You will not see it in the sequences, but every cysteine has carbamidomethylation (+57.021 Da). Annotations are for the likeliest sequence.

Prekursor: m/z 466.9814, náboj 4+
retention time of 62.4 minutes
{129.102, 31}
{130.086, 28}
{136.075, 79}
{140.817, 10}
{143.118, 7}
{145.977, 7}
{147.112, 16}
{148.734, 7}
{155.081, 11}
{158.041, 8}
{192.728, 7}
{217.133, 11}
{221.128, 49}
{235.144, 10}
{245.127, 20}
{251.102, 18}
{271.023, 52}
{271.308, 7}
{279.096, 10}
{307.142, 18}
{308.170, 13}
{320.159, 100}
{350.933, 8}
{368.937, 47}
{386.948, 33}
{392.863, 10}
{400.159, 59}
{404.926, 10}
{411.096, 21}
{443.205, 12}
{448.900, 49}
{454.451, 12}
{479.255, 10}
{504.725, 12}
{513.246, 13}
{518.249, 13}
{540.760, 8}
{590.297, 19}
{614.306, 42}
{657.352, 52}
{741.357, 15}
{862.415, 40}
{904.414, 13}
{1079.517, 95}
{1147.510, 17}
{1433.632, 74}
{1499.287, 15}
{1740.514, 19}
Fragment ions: y1 +K = 147.112 | y2 +C = 307.142 | y5 +GHI = 614.306 | y7 +TF = 862.415 | b3 +FDH = 400.159 | b4 +I = 513.246 | b6 +LD = 741.357 | b7 +Y = 904.414 | y1-H2O = 129.102 | y1-NH3 = 130.086 | int. GHI = 308.170 | int. DHIL = 479.255 | imm. Y = 136.075
ID: FDHILDYVTFGHICK [0.50] or FDHIIDYVTFGHICK [0.50]
Observed mass: 1863.896 Da

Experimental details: The biological source of the sample is Paramecium tetraurelia. Proteins were subjected to digestion with trypsin. The instrument was timsTOF Pro 2.